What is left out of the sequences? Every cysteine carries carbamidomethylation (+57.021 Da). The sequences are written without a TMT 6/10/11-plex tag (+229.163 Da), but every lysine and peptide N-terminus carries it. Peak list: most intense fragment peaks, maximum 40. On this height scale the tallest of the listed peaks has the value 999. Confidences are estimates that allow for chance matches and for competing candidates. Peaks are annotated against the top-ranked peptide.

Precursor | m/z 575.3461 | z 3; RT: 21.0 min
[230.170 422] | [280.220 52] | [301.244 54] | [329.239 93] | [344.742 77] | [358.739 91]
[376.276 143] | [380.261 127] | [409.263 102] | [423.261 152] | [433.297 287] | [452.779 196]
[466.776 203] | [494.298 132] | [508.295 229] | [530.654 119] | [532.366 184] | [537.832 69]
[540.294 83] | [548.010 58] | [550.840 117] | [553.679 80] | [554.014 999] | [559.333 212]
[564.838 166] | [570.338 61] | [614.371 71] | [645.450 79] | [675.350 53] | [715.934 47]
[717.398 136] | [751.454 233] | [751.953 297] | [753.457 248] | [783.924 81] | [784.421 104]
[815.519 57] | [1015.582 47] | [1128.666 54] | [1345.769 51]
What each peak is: y1 (376.276), y2 (433.297), y3 (532.366), y4 (645.450), b2^2 (358.739), b3^2 (423.261), b4^2 (466.776), b5^2 (540.294), y6-64 (815.519), b5-64 (1015.582), b6-64 (1128.666), precursor-64^3 (554.014), cleaved tag (230.170)
Ranking:
1. KEESM(+15.99)LVGK	0.99
Formula: C67[13C]12H137N14[15N]3O22S
Calculated monoisotopic mass: 1723.0158 Da
Precursor error: +0.4 ppm
Intensity explained: 46%
Protein: G protein-regulated inducer of neurite outgrowth 1 (Gprin1, A0A8I6AJM0)
Species: Rattus norvegicus

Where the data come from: The sample derives from Rattus norvegicus. Protease: trypsin. The spectra come from Orbitrap Fusion, and fragmentation was by HCD.